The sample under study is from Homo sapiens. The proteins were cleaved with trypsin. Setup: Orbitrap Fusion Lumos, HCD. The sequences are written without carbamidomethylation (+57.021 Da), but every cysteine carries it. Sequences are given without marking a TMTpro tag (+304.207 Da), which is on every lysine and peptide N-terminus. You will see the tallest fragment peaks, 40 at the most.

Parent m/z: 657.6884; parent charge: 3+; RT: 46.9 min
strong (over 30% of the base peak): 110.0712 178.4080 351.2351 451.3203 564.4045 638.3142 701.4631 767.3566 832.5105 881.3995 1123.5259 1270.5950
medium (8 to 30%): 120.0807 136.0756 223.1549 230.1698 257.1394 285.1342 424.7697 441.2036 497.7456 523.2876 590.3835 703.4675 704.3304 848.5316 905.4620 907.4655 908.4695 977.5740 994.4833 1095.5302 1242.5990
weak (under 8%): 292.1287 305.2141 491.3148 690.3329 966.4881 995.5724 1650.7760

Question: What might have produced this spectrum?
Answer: SMDENLEFHIK - 99%

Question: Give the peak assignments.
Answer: 451.3203 [y1+], 564.4045 [y2+], 701.4631 [y3+], 351.2351 [y3++], 848.5316 [y4+], 424.7697 [y4++], 977.5740 [y5+], 523.2876 [b2+], 638.3142 [b3+], 767.3566 [b4+], 881.3995 [b5+], 994.4833 [b6+], 1123.5259 [b7+], 1270.5950 [b8+], 704.3304 [b9++], 966.4881 [a6+], 1095.5302 [a7+], 1242.5990 [a8+], 257.1394 [internal FH-CO], 285.1342 [internal FH], 110.0712 [imm H], 120.0807 [imm F], 305.2141 [tag ion]